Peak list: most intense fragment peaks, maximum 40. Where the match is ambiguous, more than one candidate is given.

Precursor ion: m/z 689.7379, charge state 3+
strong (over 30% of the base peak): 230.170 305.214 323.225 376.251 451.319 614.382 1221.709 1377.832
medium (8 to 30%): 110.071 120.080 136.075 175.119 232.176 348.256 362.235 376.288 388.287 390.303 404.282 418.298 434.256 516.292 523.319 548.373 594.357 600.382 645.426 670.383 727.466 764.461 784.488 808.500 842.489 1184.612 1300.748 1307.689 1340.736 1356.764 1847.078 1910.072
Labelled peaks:
- y1 +K[TMTpro], 451.319
- y2 +Y, 614.382
- y3 +L, 727.466
- y4 +D, 842.489
- b1 +[TMTpro]-L, 418.298
- b6, 1340.736
- a1, 390.303
- Y immonium, 136.075
- cleaved tag, 305.214
Match: [TMTpro]-LK[TMTpro]DEMDLYK[TMTpro] (99%)
Modifications: a TMTpro tag on the N-terminus, a TMTpro tag on K2 and a TMTpro tag on K9 | Molecular formula: C75[13C]21H158N14[15N]6O26S | Precursor error: +0.7 ppm | Intensity explained: 29% | Cleavages seen: 5 of 8 | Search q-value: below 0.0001 | Order taken from the database: K2-M5

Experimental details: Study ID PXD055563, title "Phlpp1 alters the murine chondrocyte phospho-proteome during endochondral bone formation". Sample organism: Mus musculus. Conditions of this sample: material: chondrocytes; extract: total protein (unenriched); fraction: 09. The protease here was trypsin. Instrument of acquisition: Orbitrap Fusion Lumos.